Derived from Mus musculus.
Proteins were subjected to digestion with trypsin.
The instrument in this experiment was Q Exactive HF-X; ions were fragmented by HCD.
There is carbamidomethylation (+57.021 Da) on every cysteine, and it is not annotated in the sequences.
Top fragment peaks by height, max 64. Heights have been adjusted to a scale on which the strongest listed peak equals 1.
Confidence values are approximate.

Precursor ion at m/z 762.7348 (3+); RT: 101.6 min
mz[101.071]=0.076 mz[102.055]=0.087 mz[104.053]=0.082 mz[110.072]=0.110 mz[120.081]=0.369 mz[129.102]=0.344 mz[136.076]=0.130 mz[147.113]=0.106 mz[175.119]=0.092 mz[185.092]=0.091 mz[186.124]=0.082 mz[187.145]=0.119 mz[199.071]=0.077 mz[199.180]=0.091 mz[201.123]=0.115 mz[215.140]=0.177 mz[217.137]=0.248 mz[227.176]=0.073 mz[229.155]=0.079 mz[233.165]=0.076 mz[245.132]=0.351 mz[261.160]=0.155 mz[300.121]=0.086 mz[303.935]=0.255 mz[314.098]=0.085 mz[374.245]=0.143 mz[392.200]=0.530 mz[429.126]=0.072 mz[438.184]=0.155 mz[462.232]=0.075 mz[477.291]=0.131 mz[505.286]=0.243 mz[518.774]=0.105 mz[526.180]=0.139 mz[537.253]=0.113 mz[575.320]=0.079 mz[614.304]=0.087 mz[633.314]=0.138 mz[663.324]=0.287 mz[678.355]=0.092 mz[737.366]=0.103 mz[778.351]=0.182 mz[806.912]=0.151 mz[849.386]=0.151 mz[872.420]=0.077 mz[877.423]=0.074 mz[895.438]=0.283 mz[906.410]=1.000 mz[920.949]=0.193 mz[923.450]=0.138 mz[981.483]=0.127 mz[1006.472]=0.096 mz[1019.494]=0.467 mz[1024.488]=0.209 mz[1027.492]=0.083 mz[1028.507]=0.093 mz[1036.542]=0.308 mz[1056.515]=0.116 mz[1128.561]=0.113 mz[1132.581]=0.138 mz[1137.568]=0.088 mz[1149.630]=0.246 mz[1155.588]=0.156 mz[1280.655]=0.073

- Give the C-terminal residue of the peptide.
  K, lysine.

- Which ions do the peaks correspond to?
  y1 at 147.11, y3 at 438.18, y4 at 537.25, y6 at 737.37, y8 at 895.44, y9 at 1024.49, y10 at 1137.57, b2 at 215.14, b9 at 923.45, b9++ at 462.23, b10 at 1036.54, b10++ at 518.77, b11 at 1149.63, b11++ at 575.32, y1-H2O at 129.10, y5-NH3 at 633.31, y8-H2O at 877.42, y9-H2O at 1006.47, a2 at 187.15, immonium Q at 101.07, immonium E at 102.06, immonium M at 104.05, immonium H at 110.07

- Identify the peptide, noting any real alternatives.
  TLLGSHGQELLIEGTSLVCMK (0.99)
Apparently also in the isolation window: MLFLLGADGGCITR/2 at m/z 762.39, with y1 at 175.12, b2 at 245.13, b3 at 392.20, b4 at 505.29, y6 at 663.32, y7 at 778.35, y8 at 849.39, y9 at 906.41, y10 at 1019.49, y11 at 1132.58